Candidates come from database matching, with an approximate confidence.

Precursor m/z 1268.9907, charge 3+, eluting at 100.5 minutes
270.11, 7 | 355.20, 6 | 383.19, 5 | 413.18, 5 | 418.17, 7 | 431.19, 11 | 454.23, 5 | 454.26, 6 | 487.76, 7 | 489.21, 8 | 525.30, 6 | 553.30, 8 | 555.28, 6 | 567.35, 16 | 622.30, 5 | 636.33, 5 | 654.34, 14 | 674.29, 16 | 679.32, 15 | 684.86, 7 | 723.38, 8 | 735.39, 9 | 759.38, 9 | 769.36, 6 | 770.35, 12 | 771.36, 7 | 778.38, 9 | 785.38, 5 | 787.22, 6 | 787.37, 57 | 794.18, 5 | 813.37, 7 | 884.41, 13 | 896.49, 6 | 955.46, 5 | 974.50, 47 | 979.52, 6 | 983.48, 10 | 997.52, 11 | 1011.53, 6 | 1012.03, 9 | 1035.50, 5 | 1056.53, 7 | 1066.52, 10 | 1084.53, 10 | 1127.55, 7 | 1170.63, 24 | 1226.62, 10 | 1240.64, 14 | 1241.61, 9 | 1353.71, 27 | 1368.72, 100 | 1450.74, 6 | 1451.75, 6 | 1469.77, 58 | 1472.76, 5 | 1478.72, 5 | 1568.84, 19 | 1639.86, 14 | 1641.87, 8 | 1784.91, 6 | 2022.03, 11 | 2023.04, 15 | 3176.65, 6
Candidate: AM[Oxidation]QAAGQIPATALLPTMTPDGLAVTPTPVPVVGSQMTR - confident
Modifications: oxidation on M2
Chemical formula: C165H278N44O52S3
Calculated monoisotopic mass: 3803.9624 Da
Error: -3.2 ppm
Matched intensity: 78%
Protein: Splicing factor U2AF 65 kDa subunit (U2AF2, P26368)
Residues: 109-146
Taxon: Homo sapiens
Precursor neutral mass: 3803.950 Da
Fragment ions: 622.30 is y5, 679.32 is y6, 778.38 is y7, 974.50 is y9, 487.76 is y9(2+), 1170.63 is y11, 636.33 is y12(2+), 1368.72 is y13, 684.86 is y13(2+), 1469.77 is y14, 735.39 is y14(2+), 1568.84 is y15, 1639.86 is y16, 2022.03 is y20, 1011.53 is y20(2+), 1226.62 is y24(2+), 418.17 is b4, 489.21 is b5, 674.29 is b7, 787.37 is b8, 955.46 is b10, 1056.53 is b11, 1127.55 is b12, 1240.64 is b13, 1353.71 is b14, 1451.75 is y14-H2O, 896.49 is y18-H2O(2+), 723.38 is b8-CH4SO, 769.36 is b8-H2O, 770.35 is b8-NH3, 759.38 is a8, 270.11 is internal-PDG, 383.19 is internal-PDGL, 431.19 is internal-PTMT, 454.23 is internal-PDGLA, 454.26 is internal-PATAL, 553.30 is internal-PDGLAV, 567.35 is internal-PATALL, 1012.03 is y20(2+)+i, 2023.04 is y20+i

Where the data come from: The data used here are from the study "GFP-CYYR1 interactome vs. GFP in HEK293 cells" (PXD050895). Material from Homo sapiens was analysed. Recorded for this sample: strain: HEK293; material: cell lysate; extract: GFP-Trap affinity pull-down. The proteins had been digested by trypsin. Instrument: Q Exactive HF-X, HCD.